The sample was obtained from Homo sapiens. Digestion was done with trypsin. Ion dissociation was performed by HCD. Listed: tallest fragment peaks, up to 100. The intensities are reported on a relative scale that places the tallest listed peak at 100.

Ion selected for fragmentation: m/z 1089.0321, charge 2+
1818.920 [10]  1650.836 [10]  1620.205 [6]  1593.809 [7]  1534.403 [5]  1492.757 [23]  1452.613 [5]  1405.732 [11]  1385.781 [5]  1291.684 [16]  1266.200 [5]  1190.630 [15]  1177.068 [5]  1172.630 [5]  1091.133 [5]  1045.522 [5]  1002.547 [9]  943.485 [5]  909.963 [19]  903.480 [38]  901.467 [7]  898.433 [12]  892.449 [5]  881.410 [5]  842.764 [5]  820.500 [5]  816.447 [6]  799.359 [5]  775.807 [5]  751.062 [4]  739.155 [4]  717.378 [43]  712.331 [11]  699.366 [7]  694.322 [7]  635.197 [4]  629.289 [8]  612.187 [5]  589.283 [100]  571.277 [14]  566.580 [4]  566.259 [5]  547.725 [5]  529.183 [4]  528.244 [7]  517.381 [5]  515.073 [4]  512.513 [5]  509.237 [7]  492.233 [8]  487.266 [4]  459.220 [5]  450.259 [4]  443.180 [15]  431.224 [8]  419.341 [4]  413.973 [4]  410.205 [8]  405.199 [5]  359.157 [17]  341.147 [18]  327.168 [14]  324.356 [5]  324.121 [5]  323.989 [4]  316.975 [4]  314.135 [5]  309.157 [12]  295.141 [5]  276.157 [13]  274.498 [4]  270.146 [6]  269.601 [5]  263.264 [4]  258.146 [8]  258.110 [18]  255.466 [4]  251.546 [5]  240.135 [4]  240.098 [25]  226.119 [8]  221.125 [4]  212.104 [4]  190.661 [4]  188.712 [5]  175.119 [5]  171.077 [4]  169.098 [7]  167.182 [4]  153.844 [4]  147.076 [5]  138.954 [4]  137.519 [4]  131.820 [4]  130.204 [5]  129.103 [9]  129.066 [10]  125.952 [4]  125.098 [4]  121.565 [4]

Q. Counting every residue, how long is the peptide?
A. It has 21 residues.

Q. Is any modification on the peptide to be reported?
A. No reportable modification.

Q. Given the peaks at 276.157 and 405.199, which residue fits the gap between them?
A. They sit 129.042 apart, and that matches glutamate (E) (residue mass 129.043).

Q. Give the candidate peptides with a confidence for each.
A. EQTPAGTSNTTSVSVKPSEEK
ID confidence: 99%
Alternatives: none close

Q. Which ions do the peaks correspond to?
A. 276.157 [y2]; 405.199 [y3]; 492.233 [y4]; 589.283 [y5]; 717.378 [y6]; 816.447 [y7]; 903.480 [y8]; 1002.547 [y9]; 1190.630 [y11]; 1291.684 [y12]; 1405.732 [y13]; 1492.757 [y14]; 1593.809 [y15]; 1650.836 [y16]; 1818.920 [y18]; 909.963 [y18++]; 258.110 [b2]; 359.157 [b3]; 129.103 [y1-H2O]; 258.146 [y2-H2O]; 571.277 [y5-H2O]; 699.366 [y6-H2O]; 1172.630 [y11-H2O]; 240.098 [b2-H2O]; 341.147 [b3-H2O]; 509.237 [b5-H2O]; 566.259 [b6-H2O]; 129.066 [int. AG]; 169.098 [int. PA]; 226.119 [int. PAG]; 270.146 [int. TPA]; 309.157 [int. QTP-H2O]; 314.135 [int. PSE]; 327.168 [int. QTP]; 443.180 [int. PSEE]; 528.244 [int. PAGTSN]

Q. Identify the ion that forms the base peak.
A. The ion observed at m/z 589.283 is y5. It represents the last 5 residues (PSEEK), charge 1+.

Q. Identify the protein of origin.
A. Gamma-aminobutyric acid receptor subunit alpha-5 (GABRA5, P31644), residues 391 to 411.

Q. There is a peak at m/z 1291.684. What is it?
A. m/z 1291.684 is assigned as y12, that is, the last 12 residues (TTSVSVKPSEEK), charge 1+.